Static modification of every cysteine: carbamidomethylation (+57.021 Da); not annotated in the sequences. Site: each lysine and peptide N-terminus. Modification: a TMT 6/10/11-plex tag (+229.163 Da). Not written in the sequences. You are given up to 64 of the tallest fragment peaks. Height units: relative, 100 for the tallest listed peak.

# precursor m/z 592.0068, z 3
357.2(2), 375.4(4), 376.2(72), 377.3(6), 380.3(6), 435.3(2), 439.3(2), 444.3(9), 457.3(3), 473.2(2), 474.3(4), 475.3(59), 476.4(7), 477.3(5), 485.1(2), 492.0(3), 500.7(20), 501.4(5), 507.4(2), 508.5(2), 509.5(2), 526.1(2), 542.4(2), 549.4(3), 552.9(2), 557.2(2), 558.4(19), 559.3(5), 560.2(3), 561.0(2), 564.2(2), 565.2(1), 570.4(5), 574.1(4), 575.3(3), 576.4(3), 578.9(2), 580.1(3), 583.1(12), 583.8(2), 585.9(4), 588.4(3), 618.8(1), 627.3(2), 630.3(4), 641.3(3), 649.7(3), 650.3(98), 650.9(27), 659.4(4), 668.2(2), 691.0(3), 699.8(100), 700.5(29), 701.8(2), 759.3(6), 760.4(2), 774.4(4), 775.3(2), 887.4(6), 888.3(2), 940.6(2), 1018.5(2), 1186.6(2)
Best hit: SGGQAEQLDALVK, near certain
Modified residues: only the fixed ones; Error: -2.9 ppm; Cleavages seen: 8 of 12; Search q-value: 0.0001
Fragment ions: 376.2 = y1+, 377.3 = y1+ 13C, 380.3 = b6++, 444.3 = y6++ or b7++, 457.3 = y2-H2O+, 475.3 = y2+, 476.4 = y2+ 13C, 500.7 = b8++, 558.4 = b9++, 570.4 = y3-H2O+, 588.4 = y3+, 630.3 = b5+, 650.3 = b11++, 659.4 = y4+, 699.8 = b12++, 759.3 = b6+, 760.4 = b6+ 13C, 774.4 = y5+, 775.3 = y5+ 13C, 887.4 = b7+, 888.3 = b7+ 13C

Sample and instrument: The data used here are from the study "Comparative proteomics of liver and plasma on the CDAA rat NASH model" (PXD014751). Biological source: Rattus norvegicus. Sample conditions: strain: Han Wistar (RjHan:WI); time: 12 weeks on diet; diet: CDAA and CSAA animals mixed in one TMT plex. The proteins underwent trypsin digestion. Acquisition details: instrument Orbitrap Fusion Lumos, fragmentation CID. Fragment masses are of low resolution, good to about 0.5 m/z.